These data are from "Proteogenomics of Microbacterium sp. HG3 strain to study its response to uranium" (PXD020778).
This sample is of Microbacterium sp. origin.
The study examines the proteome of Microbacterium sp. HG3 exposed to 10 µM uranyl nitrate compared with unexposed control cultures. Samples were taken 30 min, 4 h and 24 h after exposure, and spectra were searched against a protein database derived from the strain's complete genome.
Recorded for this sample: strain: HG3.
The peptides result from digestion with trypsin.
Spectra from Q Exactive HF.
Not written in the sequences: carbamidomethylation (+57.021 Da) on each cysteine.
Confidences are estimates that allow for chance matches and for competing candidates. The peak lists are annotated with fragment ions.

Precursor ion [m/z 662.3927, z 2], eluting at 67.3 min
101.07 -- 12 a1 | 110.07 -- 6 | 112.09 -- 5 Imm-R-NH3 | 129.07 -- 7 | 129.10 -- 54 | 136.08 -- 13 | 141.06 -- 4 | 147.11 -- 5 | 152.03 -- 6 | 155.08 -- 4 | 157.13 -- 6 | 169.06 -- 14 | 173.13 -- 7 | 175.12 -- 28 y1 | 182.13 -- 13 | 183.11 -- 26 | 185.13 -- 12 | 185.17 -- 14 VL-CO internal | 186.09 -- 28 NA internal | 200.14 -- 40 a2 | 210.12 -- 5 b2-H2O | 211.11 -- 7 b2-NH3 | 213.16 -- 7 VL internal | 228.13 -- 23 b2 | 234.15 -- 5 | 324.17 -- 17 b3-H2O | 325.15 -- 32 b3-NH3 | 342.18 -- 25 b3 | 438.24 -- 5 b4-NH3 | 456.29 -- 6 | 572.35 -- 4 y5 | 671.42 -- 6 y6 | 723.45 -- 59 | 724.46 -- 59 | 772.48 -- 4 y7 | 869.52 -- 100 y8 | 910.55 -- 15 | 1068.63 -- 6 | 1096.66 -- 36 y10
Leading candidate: QVNLPTVLVNAR
Confidence: 0.99
Chemical formula: C58H102N18O17; Theoretical neutral mass: 1322.7670 Da; Share of listed intensity explained: 55%; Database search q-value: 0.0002